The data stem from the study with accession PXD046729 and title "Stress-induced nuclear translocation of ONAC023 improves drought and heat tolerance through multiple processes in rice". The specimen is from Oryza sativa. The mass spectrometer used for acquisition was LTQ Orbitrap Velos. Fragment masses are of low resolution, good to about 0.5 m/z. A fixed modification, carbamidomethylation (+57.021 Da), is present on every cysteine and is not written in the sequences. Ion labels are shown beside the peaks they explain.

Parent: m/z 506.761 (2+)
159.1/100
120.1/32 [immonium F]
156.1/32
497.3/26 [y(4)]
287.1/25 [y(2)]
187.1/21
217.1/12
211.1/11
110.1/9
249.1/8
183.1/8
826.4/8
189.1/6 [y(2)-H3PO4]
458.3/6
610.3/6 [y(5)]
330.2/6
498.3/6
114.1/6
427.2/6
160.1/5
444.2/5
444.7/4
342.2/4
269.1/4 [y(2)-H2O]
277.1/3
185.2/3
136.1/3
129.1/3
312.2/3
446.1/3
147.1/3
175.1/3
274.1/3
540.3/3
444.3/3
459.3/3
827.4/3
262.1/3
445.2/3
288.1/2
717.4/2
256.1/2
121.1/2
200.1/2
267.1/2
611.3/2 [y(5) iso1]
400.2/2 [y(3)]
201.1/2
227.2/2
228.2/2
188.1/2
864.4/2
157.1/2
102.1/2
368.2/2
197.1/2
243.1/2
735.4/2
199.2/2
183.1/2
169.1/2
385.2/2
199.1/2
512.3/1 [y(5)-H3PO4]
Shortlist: {"VFRLPLTS(ph)": "strong", "VFRLPLT(ph)S": "very weak"}
The fragments leave the site open.
Modifications: phosphorylation on S8
Formula: C44H74N11O14P
Calculated mass: 1011.5154 Da
Intensity explained: 23%
Cleavages seen: 4 of 7
Order taken from the database: V1-R3, T7-S8